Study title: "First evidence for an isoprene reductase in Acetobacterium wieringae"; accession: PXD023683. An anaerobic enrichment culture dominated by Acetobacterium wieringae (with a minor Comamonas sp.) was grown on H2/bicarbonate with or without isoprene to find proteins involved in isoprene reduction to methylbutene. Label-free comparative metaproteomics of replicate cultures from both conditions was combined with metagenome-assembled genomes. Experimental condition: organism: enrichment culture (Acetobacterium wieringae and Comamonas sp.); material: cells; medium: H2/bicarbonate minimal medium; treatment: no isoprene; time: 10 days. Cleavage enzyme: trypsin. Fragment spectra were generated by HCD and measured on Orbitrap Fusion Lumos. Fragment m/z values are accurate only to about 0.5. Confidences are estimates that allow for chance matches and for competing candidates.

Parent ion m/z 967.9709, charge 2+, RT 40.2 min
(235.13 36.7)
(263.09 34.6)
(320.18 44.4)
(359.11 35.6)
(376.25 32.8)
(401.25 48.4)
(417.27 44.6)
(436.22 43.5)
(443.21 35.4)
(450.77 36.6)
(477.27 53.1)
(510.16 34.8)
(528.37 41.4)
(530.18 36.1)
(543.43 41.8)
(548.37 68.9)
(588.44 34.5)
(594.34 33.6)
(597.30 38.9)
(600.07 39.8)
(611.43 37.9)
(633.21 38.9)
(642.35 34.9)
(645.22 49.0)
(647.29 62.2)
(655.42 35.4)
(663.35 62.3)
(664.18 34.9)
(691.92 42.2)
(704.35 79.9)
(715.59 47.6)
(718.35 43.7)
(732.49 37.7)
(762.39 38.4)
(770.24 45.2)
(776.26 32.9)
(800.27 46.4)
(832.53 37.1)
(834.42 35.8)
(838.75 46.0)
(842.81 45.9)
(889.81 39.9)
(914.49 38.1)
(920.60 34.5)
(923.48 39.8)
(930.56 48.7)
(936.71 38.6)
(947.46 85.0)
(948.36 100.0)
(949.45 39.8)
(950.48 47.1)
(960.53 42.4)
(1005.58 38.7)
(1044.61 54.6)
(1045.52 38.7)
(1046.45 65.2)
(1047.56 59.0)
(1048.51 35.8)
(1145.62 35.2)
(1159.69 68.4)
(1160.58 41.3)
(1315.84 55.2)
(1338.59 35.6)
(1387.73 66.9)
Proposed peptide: DFGDLDILVN[Deamidated]NAGITNDK
Match confidence: 0.90
Alternative assignments: DFGDLDILVNN[Deamidated]AGITNDK (confidence 0.10)
Modifications: deamidation on N10 | Calculated monoisotopic mass: 1933.9269 Da | Cleavages seen: 12 of 17 | Observed mass: 1933.927 Da | Stretches of unproven order: D1-F2, D4-L5, G13-I14, N16-K18
Fragment matches for the leading candidate:
235.13  a(2)
263.09  b(2)
320.18  b(3)
376.25  y(3)
477.27  y(4)
548.37  b(5)
647.29  y(6)
663.35  b(6)
664.18  b(6) isotope
718.35  y(7)
776.26  b(7)
832.53  y(8)
947.46  y(9)
1046.45  y(10)
1159.69  y(11)
1160.58  y(11) isotope
1387.73  y(13)